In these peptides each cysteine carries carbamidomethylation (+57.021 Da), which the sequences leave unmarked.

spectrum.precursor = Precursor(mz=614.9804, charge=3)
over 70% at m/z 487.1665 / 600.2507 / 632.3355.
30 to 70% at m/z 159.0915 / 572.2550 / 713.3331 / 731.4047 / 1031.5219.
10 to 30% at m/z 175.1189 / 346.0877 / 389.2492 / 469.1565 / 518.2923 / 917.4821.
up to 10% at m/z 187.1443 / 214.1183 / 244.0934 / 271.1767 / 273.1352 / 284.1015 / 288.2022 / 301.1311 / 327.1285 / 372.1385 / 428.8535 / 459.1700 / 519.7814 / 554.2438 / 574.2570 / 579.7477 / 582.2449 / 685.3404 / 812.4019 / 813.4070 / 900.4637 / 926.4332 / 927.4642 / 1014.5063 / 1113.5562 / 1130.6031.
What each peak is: 175.12 y1 +R; 288.20 y2 +L; 389.25 y3 +T; 518.29 y4 +E; 632.34 y5 +N; 731.40 y6 +V; 917.48 y7 +W; 1031.52 y8 +N; 1130.60 y9 +V; 812.40 b7; 271.18 y2-17; 900.46 y7-17; 1014.51 y8-17; 1113.56 y9-17; 582.24 b5-18; 214.12 VN internal; 244.09 NE internal; 273.14 NW-28 internal; 301.13 NW internal; 159.09 Imm-W
Call: (carb)-VNDDIIVNWVNETLR (99%)
Modifications: carbamylation on the N-terminus
Chemical formula: C80H127N23O27
Precursor mass error: -4.2 ppm
Backbone bonds with an ion: 9 of 14
Protein match: Plastin-2 (LCP1, P13796)
Location: 516-530
Measured neutral mass: 1841.919 Da
Residues the ladder does not order: V1-I6

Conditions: Species of origin: Homo sapiens. Recorded for this sample: material: monocyte culture supernatant (secretome); method: SDS-PAGE in-gel digest, nanoLC-MS/MS Q Exactive HCD, label-free. For digestion, trypsin was used. The peptide ions were fragmented by HCD.